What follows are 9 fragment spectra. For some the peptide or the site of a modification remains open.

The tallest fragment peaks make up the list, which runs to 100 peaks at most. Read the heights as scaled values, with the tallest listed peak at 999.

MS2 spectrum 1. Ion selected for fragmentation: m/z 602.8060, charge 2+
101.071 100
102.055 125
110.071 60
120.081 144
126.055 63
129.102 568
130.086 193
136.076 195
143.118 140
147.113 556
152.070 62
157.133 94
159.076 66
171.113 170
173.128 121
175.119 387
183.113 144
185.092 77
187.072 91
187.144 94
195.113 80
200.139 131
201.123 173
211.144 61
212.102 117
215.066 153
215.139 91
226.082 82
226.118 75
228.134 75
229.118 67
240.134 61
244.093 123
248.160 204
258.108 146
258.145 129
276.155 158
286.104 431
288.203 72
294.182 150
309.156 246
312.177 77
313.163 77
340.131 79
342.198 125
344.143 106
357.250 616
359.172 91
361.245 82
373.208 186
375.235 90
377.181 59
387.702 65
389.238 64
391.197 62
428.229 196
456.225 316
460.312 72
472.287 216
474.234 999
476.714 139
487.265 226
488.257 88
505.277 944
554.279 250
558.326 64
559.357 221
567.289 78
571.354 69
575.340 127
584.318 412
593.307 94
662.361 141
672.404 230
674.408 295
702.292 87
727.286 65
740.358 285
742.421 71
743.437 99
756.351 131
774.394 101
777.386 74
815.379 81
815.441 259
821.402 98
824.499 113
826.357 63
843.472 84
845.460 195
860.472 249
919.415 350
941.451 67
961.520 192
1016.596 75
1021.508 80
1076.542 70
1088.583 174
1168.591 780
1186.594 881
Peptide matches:
* QDTGEVN(+0.98)VLTK | fairly high
Neutral mass: 1203.597 Da
What each peak is: a1 at 101.07 | imm. E at 102.06 | y1-H2O at 129.10 | y1-NH3 at 130.09 | y1 at 147.11 | b2-H2O at 226.08 | b2 at 244.09 | y2 at 248.16 | y3 at 361.25 | y4 at 460.31 | y5 at 575.34 | y6 at 674.41 | b7-H2O at 727.29 | b8-H2O at 826.36 | y8 at 860.47 | y9 at 961.52 | y10 at 1076.54

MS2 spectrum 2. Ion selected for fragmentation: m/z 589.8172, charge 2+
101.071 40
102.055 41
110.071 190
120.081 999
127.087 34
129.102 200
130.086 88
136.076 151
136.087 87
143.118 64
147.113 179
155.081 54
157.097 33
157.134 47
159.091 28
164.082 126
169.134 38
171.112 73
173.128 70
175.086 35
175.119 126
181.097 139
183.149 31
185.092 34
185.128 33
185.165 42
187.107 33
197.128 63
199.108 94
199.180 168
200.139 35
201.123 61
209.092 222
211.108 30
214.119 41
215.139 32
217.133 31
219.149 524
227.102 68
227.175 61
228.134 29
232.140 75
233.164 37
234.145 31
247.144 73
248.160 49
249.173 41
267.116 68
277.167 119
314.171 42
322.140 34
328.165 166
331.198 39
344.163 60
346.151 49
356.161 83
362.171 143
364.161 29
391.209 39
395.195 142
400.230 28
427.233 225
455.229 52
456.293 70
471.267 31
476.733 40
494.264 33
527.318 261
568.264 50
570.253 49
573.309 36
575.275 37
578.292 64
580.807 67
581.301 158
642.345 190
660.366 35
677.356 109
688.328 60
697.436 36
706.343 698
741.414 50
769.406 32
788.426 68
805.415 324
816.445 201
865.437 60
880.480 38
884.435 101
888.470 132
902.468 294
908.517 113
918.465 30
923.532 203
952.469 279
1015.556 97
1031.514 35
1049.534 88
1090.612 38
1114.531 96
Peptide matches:
* (+26.02)-HLNQSVLEGR | medium
* LIM(+15.99)QVSGTWK | very low
Neutral mass: 1177.620 Da
What each peak is for the leading candidate: imm. Q at 101.07 | imm. E at 102.06 | imm. H at 110.07 | a1 at 136.09 | b1 at 164.08 | y1 at 175.12 | y2 at 232.14 | a2 at 249.17 | b2 at 277.17 | b3 at 391.21 | precursor-H2O++ at 580.81 | precursor-NH3++ at 581.30 | y6 at 660.37 | y7 at 788.43 | y8 at 902.47 | y9 at 1015.56

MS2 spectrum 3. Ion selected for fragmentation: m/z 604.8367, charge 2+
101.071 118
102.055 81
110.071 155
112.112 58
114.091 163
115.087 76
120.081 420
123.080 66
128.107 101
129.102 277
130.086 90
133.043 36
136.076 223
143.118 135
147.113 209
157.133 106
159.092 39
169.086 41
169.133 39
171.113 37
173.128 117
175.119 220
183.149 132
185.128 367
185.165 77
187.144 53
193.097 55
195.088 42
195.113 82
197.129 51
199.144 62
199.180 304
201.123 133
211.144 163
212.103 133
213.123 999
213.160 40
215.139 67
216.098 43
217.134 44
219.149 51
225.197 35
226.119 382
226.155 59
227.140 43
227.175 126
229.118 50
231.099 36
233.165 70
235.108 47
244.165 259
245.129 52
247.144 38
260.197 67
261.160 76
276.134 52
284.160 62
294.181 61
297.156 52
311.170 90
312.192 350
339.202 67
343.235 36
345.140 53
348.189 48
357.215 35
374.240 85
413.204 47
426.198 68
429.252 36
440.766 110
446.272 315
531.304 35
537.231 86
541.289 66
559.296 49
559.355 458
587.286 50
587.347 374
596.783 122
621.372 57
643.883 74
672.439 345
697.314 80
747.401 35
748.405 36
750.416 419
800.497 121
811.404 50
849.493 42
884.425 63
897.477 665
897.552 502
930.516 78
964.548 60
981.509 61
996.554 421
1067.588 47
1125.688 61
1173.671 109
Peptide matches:
* (+42.01)-VAVFYGGVNIK | fairly high
Neutral mass: 1207.659 Da
What each peak is: a1 at 114.09 | imm. F at 120.08 | y1-H2O at 129.10 | y1-NH3 at 130.09 | imm. Y at 136.08 | y1 at 147.11 | a2 at 185.13 | b2-H2O at 195.11 | b2 at 213.12 | y2 at 260.20 | y6++ at 294.18 | b3 at 312.19 | y3-NH3 at 357.22 | y3 at 374.24 | y6 at 587.35 | y7 at 750.42 | y8 at 897.48 | y9 at 996.55 | y10 at 1067.59

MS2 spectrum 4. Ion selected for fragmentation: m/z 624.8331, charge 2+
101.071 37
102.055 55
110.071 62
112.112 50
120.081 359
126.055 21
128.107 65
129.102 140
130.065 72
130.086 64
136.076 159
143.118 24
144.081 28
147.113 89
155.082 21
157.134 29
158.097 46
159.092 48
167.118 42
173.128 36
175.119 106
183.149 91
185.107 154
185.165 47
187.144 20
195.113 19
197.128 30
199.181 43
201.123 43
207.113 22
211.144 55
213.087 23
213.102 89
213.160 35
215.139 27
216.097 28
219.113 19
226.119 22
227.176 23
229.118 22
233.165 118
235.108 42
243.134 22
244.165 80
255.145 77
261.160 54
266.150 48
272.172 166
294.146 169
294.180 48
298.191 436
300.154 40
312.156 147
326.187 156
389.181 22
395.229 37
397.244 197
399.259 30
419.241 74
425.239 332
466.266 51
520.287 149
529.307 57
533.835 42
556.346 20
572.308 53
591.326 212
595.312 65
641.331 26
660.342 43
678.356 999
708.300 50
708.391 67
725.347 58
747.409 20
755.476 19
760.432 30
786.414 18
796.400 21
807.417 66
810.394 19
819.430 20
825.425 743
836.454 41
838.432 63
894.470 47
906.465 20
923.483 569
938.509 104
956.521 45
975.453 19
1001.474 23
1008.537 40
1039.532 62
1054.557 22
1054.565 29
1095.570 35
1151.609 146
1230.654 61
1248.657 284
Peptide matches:
* (+26.02)-LWSQIEATFK | medium
Neutral mass: 1247.652 Da
What each peak is: imm. Q at 101.07 | imm. E at 102.06 | a1 at 112.11 | imm. F at 120.08 | y1-H2O at 129.10 | y1-NH3 at 130.09 | y1 at 147.11 | imm. W at 159.09 | y2 at 294.18 | a2 at 298.19 | b2 at 326.19 | y3 at 395.23 | y4 at 466.27 | y5 at 595.31 | y6 at 708.39 | y7-NH3 at 819.43 | y7 at 836.45 | y8-NH3 at 906.47 | y8 at 923.48 | precursor at 1248.66

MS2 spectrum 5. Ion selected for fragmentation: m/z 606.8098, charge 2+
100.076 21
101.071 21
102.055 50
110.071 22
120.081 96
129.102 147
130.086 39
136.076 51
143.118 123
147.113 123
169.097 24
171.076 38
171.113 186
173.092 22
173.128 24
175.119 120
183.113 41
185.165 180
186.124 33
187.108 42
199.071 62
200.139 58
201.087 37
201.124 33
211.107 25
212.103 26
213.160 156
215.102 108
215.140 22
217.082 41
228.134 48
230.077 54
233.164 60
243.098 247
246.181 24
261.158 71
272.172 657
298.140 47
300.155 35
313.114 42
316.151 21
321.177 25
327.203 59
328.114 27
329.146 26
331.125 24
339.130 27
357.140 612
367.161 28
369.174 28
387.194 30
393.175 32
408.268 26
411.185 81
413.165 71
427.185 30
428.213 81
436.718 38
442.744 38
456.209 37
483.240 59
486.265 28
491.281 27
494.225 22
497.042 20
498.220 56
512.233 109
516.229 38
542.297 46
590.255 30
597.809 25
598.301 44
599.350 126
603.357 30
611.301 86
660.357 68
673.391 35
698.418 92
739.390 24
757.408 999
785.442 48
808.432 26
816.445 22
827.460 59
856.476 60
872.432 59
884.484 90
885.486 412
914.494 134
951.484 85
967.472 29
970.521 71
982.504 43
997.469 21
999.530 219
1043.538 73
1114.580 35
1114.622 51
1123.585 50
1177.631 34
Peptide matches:
* (+26.02)-TDNVPAEDVVK | medium
Neutral mass: 1211.605 Da
What each peak is: a1 at 100.08 | imm. E at 102.06 | y1-H2O at 129.10 | y1-NH3 at 130.09 | y1 at 147.11 | a2 at 215.10 | b2 at 243.10 | y2 at 246.18 | PAE internal at 298.14 | a3 at 329.15 | b3-H2O at 339.13 | b3 at 357.14 | PAED internal at 413.17 | a4 at 428.21 | b4 at 456.21 | PAEDV internal at 512.23 | precursor-H2O++ at 597.81 | precursor-NH3++ at 598.30 | PAEDVV internal at 611.30 | y6 at 660.36 | y7 at 757.41 | y8 at 856.48 | y9 at 970.52

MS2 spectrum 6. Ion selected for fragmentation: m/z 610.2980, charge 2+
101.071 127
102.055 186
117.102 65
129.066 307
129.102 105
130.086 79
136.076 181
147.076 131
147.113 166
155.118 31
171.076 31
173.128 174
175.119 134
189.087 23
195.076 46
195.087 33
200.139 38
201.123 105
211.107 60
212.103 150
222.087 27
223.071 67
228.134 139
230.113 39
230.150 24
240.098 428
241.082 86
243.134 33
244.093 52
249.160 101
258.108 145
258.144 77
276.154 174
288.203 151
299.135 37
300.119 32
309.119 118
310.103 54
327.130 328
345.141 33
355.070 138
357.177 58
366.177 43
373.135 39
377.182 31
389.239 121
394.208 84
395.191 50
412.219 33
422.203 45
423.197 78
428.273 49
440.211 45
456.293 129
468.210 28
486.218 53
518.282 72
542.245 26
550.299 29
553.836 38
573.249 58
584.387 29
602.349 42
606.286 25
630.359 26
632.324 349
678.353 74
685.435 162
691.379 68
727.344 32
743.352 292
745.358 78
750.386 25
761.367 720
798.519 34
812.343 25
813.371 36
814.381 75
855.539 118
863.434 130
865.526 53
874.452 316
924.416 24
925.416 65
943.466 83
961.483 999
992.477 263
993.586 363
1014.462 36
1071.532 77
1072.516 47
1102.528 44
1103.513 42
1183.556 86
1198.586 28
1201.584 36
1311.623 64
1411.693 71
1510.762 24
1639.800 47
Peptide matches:
* EQETVNIEEK at M+1 | fairly high
Neutral mass: 1218.581 Da (M+1 peak)
What each peak is: imm. Q at 101.07 | a1 at 102.06 | y1-H2O at 129.10 | y1-NH3 at 130.09 | y1 at 147.11 | a2 at 230.11 | b2-H2O at 240.10 | b2-NH3 at 241.08 | b2 at 258.11 | y2-H2O at 258.14 | y2 at 276.15 | NIE internal at 357.18 | NIEE internal at 486.22 | y4 at 518.28 | y5 at 632.32 | b8-H2O at 925.42 | y8-H2O at 943.47 | y8 at 961.48 | y9-H2O at 1071.53 | y9-NH3 at 1072.52

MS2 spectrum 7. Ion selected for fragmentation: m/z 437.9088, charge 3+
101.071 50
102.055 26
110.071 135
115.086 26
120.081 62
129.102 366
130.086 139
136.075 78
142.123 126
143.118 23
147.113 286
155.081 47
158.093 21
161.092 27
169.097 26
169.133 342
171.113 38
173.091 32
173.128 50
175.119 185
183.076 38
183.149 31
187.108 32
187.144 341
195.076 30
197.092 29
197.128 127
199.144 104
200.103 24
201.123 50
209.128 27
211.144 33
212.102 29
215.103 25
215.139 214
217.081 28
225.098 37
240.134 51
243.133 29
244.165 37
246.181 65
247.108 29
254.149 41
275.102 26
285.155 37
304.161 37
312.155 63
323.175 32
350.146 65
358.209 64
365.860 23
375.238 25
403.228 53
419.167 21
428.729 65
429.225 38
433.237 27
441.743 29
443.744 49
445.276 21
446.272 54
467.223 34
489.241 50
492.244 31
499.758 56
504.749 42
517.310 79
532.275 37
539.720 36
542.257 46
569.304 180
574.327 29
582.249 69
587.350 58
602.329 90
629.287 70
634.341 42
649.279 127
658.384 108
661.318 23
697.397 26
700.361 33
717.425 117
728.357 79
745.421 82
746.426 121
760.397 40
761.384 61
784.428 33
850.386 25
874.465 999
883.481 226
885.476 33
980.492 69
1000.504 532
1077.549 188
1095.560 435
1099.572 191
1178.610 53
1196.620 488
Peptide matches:
* IPVDTSKPNPNK at M+2 | high
Neutral mass: 1310.705 Da (M+2 peak)
What each peak is: y1-H2O at 129.10 | y1-NH3 at 130.09 | y1 at 147.11 | a2 at 183.15 | b2 at 211.14 | y5++ at 285.16 | PVD internal at 312.16 | y3 at 358.21 | y9-NH3++ at 492.24 | y5 at 569.30 | y6 at 697.40 | y7 at 784.43 | y8 at 885.48 | y9 at 1000.50 | y10 at 1099.57 | y11-H2O at 1178.61 | y11 at 1196.62

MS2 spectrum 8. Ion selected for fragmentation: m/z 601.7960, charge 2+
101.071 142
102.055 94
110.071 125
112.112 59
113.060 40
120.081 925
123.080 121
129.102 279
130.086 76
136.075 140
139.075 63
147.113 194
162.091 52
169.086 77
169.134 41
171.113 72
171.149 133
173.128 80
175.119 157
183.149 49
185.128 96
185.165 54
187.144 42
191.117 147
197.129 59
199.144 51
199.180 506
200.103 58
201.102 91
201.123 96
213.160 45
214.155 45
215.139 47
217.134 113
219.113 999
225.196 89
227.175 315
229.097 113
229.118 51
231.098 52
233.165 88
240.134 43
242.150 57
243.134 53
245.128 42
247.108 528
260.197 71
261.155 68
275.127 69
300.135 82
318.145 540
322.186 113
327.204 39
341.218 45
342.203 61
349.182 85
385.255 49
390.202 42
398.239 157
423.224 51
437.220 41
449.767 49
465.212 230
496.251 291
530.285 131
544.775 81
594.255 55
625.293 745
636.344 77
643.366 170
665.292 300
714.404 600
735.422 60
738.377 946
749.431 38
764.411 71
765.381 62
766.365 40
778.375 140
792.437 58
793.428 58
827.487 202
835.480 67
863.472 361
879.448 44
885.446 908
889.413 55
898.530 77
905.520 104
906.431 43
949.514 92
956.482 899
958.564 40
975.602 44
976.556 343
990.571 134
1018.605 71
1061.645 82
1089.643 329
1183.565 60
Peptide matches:
* (+42.01)-GFAFLEFSSR | medium
Neutral mass: 1201.577 Da
What each peak is: imm. E at 102.06 | imm. F at 120.08 | y1 at 175.12 | LE-CO internal at 215.14 | a2 at 219.11 | b2-H2O at 229.10 | LE internal at 243.13 | b2 at 247.11 | b3-H2O at 300.14 | b3 at 318.15 | y3 at 349.18 | FLE internal at 390.20 | a4 at 437.22 | b4 at 465.21 | y4 at 496.25 | y5 at 625.29 | y6 at 738.38 | y7 at 885.45 | y8 at 956.48

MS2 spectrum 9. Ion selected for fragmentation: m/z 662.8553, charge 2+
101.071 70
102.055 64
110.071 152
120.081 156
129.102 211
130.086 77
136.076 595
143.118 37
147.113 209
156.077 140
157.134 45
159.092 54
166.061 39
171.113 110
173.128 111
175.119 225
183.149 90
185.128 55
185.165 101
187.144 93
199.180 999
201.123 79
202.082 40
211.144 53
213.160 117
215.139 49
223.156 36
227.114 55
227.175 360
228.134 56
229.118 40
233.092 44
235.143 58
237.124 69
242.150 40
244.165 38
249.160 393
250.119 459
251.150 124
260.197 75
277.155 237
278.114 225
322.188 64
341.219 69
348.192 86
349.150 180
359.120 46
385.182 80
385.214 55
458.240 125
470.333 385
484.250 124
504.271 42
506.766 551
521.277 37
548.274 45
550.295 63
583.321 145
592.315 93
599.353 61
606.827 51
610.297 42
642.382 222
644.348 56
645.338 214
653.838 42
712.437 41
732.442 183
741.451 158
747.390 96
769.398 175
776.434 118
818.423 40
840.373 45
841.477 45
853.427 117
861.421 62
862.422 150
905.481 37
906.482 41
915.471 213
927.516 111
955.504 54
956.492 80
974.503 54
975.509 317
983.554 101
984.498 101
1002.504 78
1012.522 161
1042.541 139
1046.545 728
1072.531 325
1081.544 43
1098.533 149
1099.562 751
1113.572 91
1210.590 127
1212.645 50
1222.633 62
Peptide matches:
* YLAAELAAM(+15.99)NIK at M+1 | medium
Neutral mass: 1323.696 Da (M+1 peak)
What each peak is: imm. E at 102.06 | y1-H2O at 129.10 | y1-NH3 at 130.09 | imm. Y at 136.08 | y1 at 147.11 | a2 at 249.16 | y2 at 260.20 | b2 at 277.16 | b3 at 348.19 | y4 at 521.28 | b5 at 548.27 | y5 at 592.32 | y6-CH4SO at 599.35 | precursor-NH3++ at 653.84 | y7-CH4SO at 712.44 | y7 at 776.43 | y8-CH4SO at 841.48 | y8 at 905.48 | y8 isotope at 906.48 | y10-CH4SO at 983.55

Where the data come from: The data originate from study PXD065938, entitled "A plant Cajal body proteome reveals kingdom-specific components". The sample comes from Nicotiana benthamiana. Digestion: trypsin. These are deconvoluted peaks, so an ion of higher charge, the precursor included, can appear at its 1+ m/z.